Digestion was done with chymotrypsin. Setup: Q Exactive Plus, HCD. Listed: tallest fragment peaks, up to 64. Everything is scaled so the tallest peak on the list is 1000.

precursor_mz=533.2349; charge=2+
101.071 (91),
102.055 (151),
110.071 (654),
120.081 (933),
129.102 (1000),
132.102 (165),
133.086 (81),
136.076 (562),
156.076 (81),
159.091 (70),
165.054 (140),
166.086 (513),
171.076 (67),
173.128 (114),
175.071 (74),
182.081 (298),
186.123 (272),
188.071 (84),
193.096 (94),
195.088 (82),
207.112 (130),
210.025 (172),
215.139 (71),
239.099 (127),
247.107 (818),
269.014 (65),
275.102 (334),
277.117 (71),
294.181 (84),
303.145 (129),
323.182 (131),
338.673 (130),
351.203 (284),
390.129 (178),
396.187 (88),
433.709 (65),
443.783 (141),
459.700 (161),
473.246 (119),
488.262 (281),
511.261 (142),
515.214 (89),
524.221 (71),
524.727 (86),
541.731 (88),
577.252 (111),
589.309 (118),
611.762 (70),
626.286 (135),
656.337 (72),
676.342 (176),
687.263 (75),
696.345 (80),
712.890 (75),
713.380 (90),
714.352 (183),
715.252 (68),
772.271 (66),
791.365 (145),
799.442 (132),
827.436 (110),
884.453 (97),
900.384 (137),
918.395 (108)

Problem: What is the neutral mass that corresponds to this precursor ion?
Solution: It is 1064.455 Da, since (m/z − 1.00728) × 2 gives that value.

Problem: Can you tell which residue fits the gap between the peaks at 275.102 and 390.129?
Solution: The observed gap, 115.027, agrees with the residue mass of aspartate (D), 115.027.

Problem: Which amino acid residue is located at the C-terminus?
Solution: Residue: phenylalanine (F).

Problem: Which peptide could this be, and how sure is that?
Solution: [Gln->pyro-Glu]-QYDSTHGKF (high, 99%)

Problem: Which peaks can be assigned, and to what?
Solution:
ion	m/z
immonium F	120.081
a2	247.107
immonium H	110.071
immonium Y	136.076
y1	166.086
b2	275.102
y3	351.203
y4	488.262
int GK	186.123
b3	390.129
y6	676.342
y7	791.365
b8	900.384
int HGK	323.182
y6(2+)	338.673
y5	589.309
immonium Q	101.071
y7(2+)	396.187
y2	294.181
int HG	195.088

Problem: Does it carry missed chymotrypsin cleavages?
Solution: The sequence shows 1: after Y2.

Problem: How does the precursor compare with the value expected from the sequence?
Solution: Theoretical m/z 533.2354; mass error -1.0 ppm.

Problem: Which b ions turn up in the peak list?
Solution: b2, b3 and b8.